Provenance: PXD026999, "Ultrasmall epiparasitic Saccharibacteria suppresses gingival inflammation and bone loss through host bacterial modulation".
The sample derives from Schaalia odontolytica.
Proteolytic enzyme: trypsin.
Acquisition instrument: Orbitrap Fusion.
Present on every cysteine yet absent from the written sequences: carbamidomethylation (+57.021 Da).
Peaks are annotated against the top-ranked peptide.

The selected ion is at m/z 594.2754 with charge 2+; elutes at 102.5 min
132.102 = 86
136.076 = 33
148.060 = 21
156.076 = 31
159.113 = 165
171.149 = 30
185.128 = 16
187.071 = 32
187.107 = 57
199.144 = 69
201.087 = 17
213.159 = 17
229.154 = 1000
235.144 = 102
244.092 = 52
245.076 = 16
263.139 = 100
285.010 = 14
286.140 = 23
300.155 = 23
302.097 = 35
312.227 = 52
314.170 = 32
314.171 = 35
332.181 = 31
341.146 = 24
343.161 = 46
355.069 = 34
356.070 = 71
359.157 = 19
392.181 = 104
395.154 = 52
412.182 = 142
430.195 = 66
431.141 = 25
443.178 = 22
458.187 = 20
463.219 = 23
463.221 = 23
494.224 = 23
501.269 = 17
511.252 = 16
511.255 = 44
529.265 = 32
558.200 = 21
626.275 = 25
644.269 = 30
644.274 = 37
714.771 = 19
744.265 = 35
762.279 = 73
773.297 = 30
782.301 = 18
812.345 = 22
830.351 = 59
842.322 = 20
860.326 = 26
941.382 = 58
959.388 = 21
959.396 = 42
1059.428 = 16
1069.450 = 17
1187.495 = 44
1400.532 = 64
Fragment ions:
* 132.102 = y1
* 229.154 = y2
* 187.107 = b2
* 359.157 = b4
* 430.195 = b5
* 529.265 = b6
* 830.351 = b9
* 959.396 = b10
* 341.146 = b4-H2O
* 412.182 = b5-H2O
* 511.252 = b6-H2O
* 626.275 = b7-H2O
* 812.345 = b9-H2O
* 941.382 = b10-H2O
* 159.113 = a2
* 501.269 = a6
* 187.071 = internal-DA
* 244.092 = internal-GDA
* 245.076 = internal-DE
* 286.140 = internal-DAV
* 302.097 = internal-DAD
* 343.161 = internal-VGDA
* 431.141 = internal-DADE
Best match: SVGDAVDADEPL [99%]
Mods: none | Chemical formula: C49H78N12O22 | Calculated monoisotopic mass: 1186.5354 Da | Precursor error: +0.7 ppm | Cleavages seen: 7 of 11